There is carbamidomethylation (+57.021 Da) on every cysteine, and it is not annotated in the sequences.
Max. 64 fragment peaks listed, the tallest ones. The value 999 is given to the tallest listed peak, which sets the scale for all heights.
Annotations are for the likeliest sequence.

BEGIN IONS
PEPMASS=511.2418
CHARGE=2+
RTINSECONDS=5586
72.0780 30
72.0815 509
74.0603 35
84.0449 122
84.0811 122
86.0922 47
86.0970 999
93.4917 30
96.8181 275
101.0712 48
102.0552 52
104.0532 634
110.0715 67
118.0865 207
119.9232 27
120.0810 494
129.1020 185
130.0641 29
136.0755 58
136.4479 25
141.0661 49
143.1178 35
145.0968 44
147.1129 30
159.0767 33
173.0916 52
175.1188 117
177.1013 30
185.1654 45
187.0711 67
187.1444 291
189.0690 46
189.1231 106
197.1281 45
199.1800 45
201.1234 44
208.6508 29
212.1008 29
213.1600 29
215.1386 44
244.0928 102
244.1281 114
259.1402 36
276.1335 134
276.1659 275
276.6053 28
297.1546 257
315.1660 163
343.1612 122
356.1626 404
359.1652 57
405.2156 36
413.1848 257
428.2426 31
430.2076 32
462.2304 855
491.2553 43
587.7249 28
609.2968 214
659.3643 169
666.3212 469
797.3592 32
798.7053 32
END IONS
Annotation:
175.1188: y1
276.1659: y2
462.2304: y4
609.2968: y5
666.3212: y6
797.3592: y7
356.1626: b3
413.1848: b4
259.1402: y2-NH3
84.0449: a1
197.1281: a2
159.0767: int GE-CO
187.0711: int GE
189.0690: int MG
74.0603: T immonium
86.0970: L/I immonium
101.0712: Q immonium
102.0552: E immonium
104.0532: M immonium
120.0810: F immonium
ID: [Gln->pyro-Glu]-QLMGFGETR
Probability correct: 99%
Modifications: cyclisation to pyroglutamate on the N-terminus
Monoisotopic mass: 1020.4699 Da
Intensity explained: 58%
Backbone bonds with an ion: 6 of 8
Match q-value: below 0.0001
Protein: Glutamate synthase [NADPH] small chain (gltD, P09832)
Taxon: Escherichia coli
Neutral mass: 1020.469 Da
Order not fixed by the main ion series: Q1-L2, G6-E7

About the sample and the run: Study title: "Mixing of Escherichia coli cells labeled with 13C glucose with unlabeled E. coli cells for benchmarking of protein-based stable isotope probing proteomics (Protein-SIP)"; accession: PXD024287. The material is from Escherichia coli. Proteolysis was carried out with trypsin. Instrument used: Q Exactive Plus. Fragmentation used: HCD.